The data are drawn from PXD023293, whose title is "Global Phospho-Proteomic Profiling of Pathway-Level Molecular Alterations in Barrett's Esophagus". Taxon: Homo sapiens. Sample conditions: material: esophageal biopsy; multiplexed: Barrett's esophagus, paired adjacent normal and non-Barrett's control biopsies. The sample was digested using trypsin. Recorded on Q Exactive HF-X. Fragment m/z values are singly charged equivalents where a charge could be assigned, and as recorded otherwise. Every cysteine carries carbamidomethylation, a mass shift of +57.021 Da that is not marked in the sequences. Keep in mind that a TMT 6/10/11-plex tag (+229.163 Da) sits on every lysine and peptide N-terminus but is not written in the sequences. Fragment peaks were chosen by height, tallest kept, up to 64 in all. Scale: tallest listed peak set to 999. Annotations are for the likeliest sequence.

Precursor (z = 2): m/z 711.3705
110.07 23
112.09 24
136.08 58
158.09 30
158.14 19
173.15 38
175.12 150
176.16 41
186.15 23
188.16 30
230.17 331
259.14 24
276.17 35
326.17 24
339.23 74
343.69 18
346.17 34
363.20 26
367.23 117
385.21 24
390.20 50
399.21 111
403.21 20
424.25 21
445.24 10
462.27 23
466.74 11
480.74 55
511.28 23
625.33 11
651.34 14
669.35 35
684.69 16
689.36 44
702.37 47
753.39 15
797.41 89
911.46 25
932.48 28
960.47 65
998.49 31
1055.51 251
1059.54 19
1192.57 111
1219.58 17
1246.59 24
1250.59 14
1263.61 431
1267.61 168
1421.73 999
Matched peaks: 175.12 is y1, 276.17 is y2, 363.20 is y3, 462.27 is y4, 625.33 is y5, 753.39 is y6, 911.46 is y8, 998.49 is y9, 1055.51 is y10, 367.23 is b1, 424.25 is b2, 511.28 is b3, 669.35 is b5, 797.41 is b6, 399.21 is b6(2+), 960.47 is b7, 480.74 is b7(2+), 1059.54 is b8, 158.09 is y1-NH3, 259.14 is y2-NH3, 346.17 is y3-NH3, 445.24 is y4-NH3, 651.34 is b5-H2O, 326.17 is b5-H2O(2+), 390.20 is b6-H2O(2+), 339.23 is a1, 932.48 is a7, 702.37 is precursor-H2O(2+), 1421.73 is precursor, 110.07 is imm(H), 112.09 is imm(R-NH3), 136.08 is imm(Y), 230.17 is tag ion
Call: HGSGTQYVSTR [very high]
Modified residues: only the fixed ones
Formula: C57[13C]4H97N18[15N]O20
Error: +0.2 ppm
Matched intensity: 73%
Backbone bonds with an ion: 9 of 10
Source protein: Protein ARK2N (ARK2N, Q96B23)
Protein positions: 359-369
Organism: Homo sapiens
Residues whose order the peaks leave open: G4-T5